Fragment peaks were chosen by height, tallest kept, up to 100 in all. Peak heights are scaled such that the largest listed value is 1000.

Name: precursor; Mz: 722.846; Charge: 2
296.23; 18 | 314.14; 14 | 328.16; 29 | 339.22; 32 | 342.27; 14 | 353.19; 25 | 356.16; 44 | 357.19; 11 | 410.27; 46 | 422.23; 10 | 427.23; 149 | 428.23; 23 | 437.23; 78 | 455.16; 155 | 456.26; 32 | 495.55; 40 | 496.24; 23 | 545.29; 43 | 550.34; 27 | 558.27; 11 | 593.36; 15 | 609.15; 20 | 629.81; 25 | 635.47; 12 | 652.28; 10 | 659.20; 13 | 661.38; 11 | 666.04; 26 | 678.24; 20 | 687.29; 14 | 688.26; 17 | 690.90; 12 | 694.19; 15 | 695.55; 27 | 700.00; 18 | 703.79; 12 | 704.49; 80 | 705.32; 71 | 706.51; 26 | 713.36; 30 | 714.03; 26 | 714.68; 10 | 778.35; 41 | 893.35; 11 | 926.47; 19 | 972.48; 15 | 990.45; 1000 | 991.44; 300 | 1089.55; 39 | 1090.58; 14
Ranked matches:
#1 GGIGAVPDGQM(ox)EAAR	near certain, 99%
Modified residues: oxidation on M11; Formula: C58H97N19O22S; Monoisotopic mass: 1443.6776 Da; Explained intensity: 72%; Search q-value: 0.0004; Source protein: Amino acid ABC transporter permease (JK351_13410, A0A8T5D0A8); Location: 164-178; Species: Haloferax volcanii
Marked peaks: 990.45 = y9; 991.44 = y9 M+1; 455.16 = b6; 427.23 = a6; 437.23 = b6-H2O; 356.16 = b5; 545.29 = y10^2+; 778.35 = y7; 1089.55 = y10; 456.26 = b6 M+1; 328.16 = a5; 666.04 = y13^2+; 714.03 = p-H2O^2+; 1090.58 = y10 M+1; 357.19 = b5 M+1

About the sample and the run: The biological source of the sample is Haloferax volcanii. Sample conditions: strain: H66; genotype: wild type; material: cells; extract: cytosolic fraction; medium: Hv-Ca medium with uracil; time: exponential phase (OD650 0.6-0.74). The peptides come from proteins digested with trypsin. Spectra were acquired by CID fragmentation; the instrument was LTQ Orbitrap Velos. Fragments were measured at unit resolution, so match them within 0.5 m/z.